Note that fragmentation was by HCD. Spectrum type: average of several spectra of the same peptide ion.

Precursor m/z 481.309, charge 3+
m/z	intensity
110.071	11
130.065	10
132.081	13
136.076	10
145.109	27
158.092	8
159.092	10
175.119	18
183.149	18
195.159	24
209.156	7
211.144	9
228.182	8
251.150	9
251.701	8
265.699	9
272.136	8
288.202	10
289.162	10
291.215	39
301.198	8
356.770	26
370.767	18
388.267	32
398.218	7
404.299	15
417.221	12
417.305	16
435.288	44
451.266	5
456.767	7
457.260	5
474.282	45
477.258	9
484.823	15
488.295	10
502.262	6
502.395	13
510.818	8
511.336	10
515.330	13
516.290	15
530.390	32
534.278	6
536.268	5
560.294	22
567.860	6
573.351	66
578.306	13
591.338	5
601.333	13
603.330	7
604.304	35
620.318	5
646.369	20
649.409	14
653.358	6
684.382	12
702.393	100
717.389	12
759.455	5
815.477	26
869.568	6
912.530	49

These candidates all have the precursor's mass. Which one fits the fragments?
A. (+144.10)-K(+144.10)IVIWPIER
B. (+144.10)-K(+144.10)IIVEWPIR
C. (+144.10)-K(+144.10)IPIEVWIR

C, peptide (+144.10)-K(+144.10)IPIEVWIR.

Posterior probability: 0.99
Identified fragments:
mz,ion
702.393,y(5)
573.351,y(4)
912.530,y(7)
474.282,y(3)
435.288,b(5)++
530.390,b(2)
145.109,intact tag
815.477,y(6)
183.149,internal IP-CO
175.119,y(1)
370.767,b(4)++
417.305,b(1)
484.823,b(6)++
502.395,a(2)
684.382,y(5)-H2O
288.202,y(2)
159.092,imm. W
211.144,internal IP
265.699,b(2)++
158.092,y(1)-NH3
209.156,b(1)++
456.767,y(7)++
869.568,b(5)
457.260,y(3)-NH3